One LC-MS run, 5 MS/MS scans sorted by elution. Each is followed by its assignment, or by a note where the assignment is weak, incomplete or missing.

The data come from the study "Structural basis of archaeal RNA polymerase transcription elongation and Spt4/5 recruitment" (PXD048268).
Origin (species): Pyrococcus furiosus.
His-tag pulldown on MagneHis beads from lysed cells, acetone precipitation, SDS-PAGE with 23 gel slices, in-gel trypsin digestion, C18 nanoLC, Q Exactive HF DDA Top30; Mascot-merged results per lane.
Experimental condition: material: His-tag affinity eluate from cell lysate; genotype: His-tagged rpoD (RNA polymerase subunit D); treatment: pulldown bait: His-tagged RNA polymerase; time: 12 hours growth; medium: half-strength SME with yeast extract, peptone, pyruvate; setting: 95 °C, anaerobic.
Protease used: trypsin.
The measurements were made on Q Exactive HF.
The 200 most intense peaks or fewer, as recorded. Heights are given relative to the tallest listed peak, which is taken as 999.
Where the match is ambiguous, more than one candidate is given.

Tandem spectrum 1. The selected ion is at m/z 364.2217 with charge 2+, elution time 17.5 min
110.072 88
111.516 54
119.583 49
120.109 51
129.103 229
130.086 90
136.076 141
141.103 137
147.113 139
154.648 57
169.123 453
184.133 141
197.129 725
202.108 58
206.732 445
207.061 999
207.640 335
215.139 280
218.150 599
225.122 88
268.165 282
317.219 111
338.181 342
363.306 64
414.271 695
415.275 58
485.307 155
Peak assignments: 147.113 = y1 +K | 218.150 = y2 +A | 317.219 = y3 +V | 414.271 = y4 +P | 207.640 = y4^2+ | 485.307 = y5 +A | 129.103 = y1-H2O | 130.086 = y1-NH3 | 225.122 = b2-H2O | 215.139 = a2 | 268.165 = int(APV) | 415.275 = y4 13C
Matches: {"ELAPVAK": "95%"}
Formula: C33H58N8O10 | Mass error: +1.7 ppm | Matched intensity: 45% | Bonds covered: 5 of 6 | Species: Pyrococcus furiosus | Neutral mass: 726.429 Da | Order not shown by the fragments: E1-L2

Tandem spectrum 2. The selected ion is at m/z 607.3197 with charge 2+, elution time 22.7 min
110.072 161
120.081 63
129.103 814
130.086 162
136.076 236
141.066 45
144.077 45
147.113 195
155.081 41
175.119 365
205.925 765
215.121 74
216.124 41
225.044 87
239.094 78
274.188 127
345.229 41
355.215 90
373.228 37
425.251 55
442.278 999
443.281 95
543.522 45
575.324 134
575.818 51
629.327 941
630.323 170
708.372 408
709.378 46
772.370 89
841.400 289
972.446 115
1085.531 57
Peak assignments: 175.119 = y1 +R | 972.446 = y8 | 1085.531 = y9 +I | 355.215 = y3-H2O | 575.324 = precursor-CH4SO^2+ | 110.072 = imm. H
Matches: {"KIM[Oxidation]HISDTPR": "50%", "none of these": "50%"}
Neutral mass: 1212.625 Da

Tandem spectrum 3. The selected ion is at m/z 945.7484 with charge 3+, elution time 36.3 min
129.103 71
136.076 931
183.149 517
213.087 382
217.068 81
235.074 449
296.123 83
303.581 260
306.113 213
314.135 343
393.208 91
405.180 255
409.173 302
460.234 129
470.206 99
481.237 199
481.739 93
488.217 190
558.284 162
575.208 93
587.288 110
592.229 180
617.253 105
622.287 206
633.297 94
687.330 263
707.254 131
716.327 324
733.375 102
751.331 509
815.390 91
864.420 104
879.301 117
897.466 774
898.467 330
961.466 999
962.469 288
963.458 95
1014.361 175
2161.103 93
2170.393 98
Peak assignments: 409.173 = y3 +M[Oxidation]DK | 622.287 = y6 +GGV | 751.331 = y7 +E | 864.420 = y8 +I | 961.466 = y9 +P | 481.237 = y9^2+ | 235.074 = b2 +M[Oxidation]S | 306.113 = b3 +A | 405.180 = b4 +V | 633.297 = b6 +EV | 129.103 = y1-H2O | 687.330 = y7-CH4SO | 897.466 = y9-CH4SO | 217.068 = b2-H2O | 716.327 = b7-H2O | 815.390 = b8-H2O | 213.087 = int(PD) | 296.123 = int(PDT-H2O) | 314.135 = int(PDT) | 592.229 = int(PDTYD) | 707.254 = int(PDTYDD) | 136.076 = imm. Y | 481.739 = y9^2+ 13C | 898.467 = y9-CH4SO 13C | 962.469 = y9 13C
Matches: {"M[Oxidation]SAVEVTVPDTYDDDGYPIEGGVM[Oxidation]DK": "90%"}
Formula: C120H183N27O48S2 | Mass error: +2.9 ppm | Matched intensity: 76% | Bonds covered: 9 of 25 | Neutral mass: 2834.223 Da | Order not shown by the fragments: M1-S2, E5-V6, T7-Y17, G21-V23, M24-K26

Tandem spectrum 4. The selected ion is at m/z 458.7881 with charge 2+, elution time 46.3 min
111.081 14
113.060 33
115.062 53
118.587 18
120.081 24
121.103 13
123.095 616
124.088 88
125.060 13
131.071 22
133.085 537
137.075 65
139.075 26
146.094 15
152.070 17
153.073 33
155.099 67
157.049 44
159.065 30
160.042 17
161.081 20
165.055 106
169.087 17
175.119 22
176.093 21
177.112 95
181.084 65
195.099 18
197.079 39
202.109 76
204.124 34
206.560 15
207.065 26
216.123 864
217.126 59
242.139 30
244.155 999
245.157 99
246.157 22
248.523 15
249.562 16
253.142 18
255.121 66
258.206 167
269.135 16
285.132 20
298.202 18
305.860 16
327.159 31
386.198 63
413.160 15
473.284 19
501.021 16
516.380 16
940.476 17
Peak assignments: no ion series assigned
Matches: no peptide assigned
Neutral mass: 915.562 Da

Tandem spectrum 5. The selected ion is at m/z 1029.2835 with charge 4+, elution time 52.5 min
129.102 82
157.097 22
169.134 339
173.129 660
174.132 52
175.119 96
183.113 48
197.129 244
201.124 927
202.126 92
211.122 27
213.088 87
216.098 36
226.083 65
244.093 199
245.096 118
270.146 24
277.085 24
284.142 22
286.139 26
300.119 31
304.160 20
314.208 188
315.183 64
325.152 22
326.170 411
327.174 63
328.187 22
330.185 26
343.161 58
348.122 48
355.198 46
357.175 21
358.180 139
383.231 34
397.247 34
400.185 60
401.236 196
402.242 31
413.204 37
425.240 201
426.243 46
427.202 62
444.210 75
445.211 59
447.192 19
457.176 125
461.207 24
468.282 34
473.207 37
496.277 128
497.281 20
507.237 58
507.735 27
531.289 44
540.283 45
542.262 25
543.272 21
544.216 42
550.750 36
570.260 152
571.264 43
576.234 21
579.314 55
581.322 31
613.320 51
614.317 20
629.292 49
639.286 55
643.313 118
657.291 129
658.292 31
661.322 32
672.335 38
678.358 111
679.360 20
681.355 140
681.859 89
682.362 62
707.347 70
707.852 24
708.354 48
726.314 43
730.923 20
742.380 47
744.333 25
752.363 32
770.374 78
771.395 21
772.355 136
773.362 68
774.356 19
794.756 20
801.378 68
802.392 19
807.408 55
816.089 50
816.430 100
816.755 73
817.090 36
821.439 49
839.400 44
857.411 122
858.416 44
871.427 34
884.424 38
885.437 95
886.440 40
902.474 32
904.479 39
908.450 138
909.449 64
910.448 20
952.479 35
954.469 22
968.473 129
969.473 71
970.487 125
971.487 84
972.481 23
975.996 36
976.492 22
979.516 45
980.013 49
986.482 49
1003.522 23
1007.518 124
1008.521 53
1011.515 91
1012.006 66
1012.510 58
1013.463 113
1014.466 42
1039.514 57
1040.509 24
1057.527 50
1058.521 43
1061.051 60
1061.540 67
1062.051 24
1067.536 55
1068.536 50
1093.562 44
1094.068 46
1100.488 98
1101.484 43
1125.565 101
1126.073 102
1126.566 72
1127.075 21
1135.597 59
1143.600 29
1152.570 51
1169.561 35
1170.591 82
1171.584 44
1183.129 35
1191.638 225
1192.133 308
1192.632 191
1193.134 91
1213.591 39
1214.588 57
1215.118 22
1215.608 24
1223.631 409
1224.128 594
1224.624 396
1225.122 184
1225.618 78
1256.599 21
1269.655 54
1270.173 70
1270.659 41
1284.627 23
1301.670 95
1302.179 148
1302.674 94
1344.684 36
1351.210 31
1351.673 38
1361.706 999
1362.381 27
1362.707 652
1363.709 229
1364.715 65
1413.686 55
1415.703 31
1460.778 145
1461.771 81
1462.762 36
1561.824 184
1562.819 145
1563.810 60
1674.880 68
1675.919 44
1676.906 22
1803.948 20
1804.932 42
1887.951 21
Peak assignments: 175.119 = y1 +R | 304.160 = y2 +E | 531.289 = y4 +NI | 678.358 = y5 +F | 807.408 = y6 +E | 908.450 = y7 +T | 1007.518 = y8 +V | 1361.706 = y11 +PEK | 681.355 = y11^2+ | 1460.778 = y12 +V | 1561.824 = y13 +T | 1803.948 = y15 +EL | 902.474 = y15^2+ | 975.996 = y16^2+ +M[Oxidation] | 1011.515 = y17^2+ +A | 1061.051 = y18^2+ +V | 1125.565 = y19^2+ +E | 1223.631 = y21^2+ +PV | 816.089 = y21^3+ | 1301.670 = y23^2+ +GV | 1351.210 = y24^2+ +V | 201.124 = b2 +TV | 314.208 = b3 +I | 401.236 = b4 +S | 613.320 = b6 +PD | 857.411 = b8 +PM[Oxidation] | 970.487 = b9 +I | 1057.527 = b10 +S | 1413.686 = b13 +INE | 1344.684 = y11-NH3 | 979.516 = y17-CH4SO^2+ | 1191.638 = y21-CH4SO^2+ | 1215.118 = y21-NH3^2+ | 183.113 = b2-H2O | 383.231 = b4-H2O | 839.400 = b8-H2O | 952.479 = b9-H2O | 1039.514 = b10-H2O | 173.129 = a2 | 129.102 = int(VG-CO) | 157.097 = int(VG) | 169.134 = int(VP-CO) | 197.129 = int(VP) | 213.088 = int(PD) | 216.098 = int(NE-CO) | 226.083 = int(NE-H2O) | 244.093 = int(NE) | 245.096 = int(PM[Oxidation]) | 277.085 = int(M[Oxidation]E) | 286.139 = int(EVG) | 300.119 = int(SPD) | 325.152 = int(NEV-H2O) | 326.170 = int(PVE) | 328.187 = int(VEV) | 343.161 = int(NEV) | 348.122 = int(AM[Oxidation]E) | 355.198 = int(PEK) | 357.175 = int(INE) | 358.180 = int(PM[Oxidation]I) | 397.247 = int(VISP) | 400.185 = int(NEVG) | 413.204 = int(ISPD) | 425.240 = int(VPVE) | 444.210 = int(SINE) | 445.211 = int(PM[Oxidation]IS) | 447.192 = int(EVAM[Oxidation]) | 457.176 = int(PDPM[Oxidation]) | 461.207 = int(AM[Oxidation]EL) | 473.207 = int(DPM[Oxidation]I) | 496.277 = int(PVEVA) | 570.260 = int(PDPM[Oxidation]I) | 643.313 = int(PVEVAM[Oxidation]) | 657.291 = int(PDPM[Oxidation]IS) | 672.335 = int(PM[Oxidation]ISIN) | 174.132 = a2 13C | 202.126 = b2 13C | 327.174 = int(PVE) 13C | 402.242 = b4 13C | 426.243 = int(VPVE) 13C | 497.281 = int(PVEVA) 13C | 571.264 = int(PDPM[Oxidation]I) 13C | 658.292 = int(PDPM[Oxidation]IS) 13C | 679.360 = y5 13C | 681.859 = y11^2+ 13C | 682.362 = y11^2+ 13C2 | 816.430 = y21^3+ 13C | 858.416 = b8 13C | 909.449 = y7 13C | 910.448 = y7 13C2 | 971.487 = b9 13C | 976.492 = y16^2+ 13C | 980.013 = y17-CH4SO^2+ 13C | 1008.521 = y8 13C | 1040.509 = b10-H2O 13C | 1058.521 = b10 13C | 1126.073 = y19^2+ 13C | 1126.566 = y19^2+ 13C2 | 1127.075 = y19^2+ 13C3 | 1192.133 = y21-CH4SO^2+ 13C | 1192.632 = y21-CH4SO^2+ 13C2 | 1193.134 = y21-CH4SO^2+ 13C3 | 1224.128 = y21^2+ 13C | 1224.624 = y21^2+ 13C2 | 1225.122 = y21^2+ 13C3 | 1302.179 = y23^2+ 13C | 1302.674 = y23^2+ 13C2 | 1362.707 = y11 13C | 1363.709 = y11 13C2 | 1364.715 = y11 13C3 | 1461.771 = y12 13C | 1462.762 = y12 13C2 | 1562.819 = y13 13C | 1563.810 = y13 13C2
Matches: {"TVISPDPM[Oxidation]ISINEVGVPVEVAM[Oxidation]ELTVPEKVTEFNIER": "99%"}
Formula: C181H297N43O61S2 | Mass error: +3.6 ppm | Matched intensity: 77% | Bonds covered: 25 of 36 | Neutral mass: 4113.105 Da | Order not shown by the fragments: T1-V2, P5-D6, P7-M8, I11-E13, G15-V16, P17-V18, E23-L24, P27-K29, N34-I35